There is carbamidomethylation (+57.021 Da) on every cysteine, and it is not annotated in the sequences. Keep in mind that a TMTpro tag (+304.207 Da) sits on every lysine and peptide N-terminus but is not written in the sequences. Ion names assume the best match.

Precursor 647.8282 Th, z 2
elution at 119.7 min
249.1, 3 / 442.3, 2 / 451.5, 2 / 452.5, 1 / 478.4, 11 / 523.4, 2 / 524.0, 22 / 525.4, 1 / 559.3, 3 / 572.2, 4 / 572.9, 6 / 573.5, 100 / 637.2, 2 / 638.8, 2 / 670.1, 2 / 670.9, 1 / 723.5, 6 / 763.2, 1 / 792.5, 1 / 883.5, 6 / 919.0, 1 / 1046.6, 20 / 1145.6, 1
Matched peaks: y2 = 249.1 | y4 = 572.2 | b4 = 723.5 | b5 = 883.5 | b6 = 1046.6 | b7 = 1145.6 | parent-H2O++ = 638.8
Call: FGTICYVM
Match confidence: 0.99
Chemical formula: C53[13C]7H92N10[15N]2O15S2
Monoisotopic mass: 1293.6422 Da
Mass error: -0.3 ppm
Cleavages seen: 4 of 7
Protein match: Heterogeneous nuclear ribonucleoprotein L-like (Hnrnpll, Q921F4)
Organism: Mus musculus
Observed mass: 1293.642 Da
Order not shown by the fragments: F1-I4

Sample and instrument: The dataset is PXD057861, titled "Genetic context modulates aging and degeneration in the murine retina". The origin of the sample is Mus musculus. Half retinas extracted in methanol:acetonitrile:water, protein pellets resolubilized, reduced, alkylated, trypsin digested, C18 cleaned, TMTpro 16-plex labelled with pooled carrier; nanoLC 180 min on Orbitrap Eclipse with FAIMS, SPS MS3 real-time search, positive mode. Experimental condition: material: retina; mixed conditions: nine mouse strains at 4, 12 and 18 months, both sexes, plus pooled carrier channel. enzyme=trypsin. The peptide ions were fragmented by CID; the mass spectrometer was Orbitrap Eclipse. Fragment masses are of low resolution, good to about 0.5 m/z.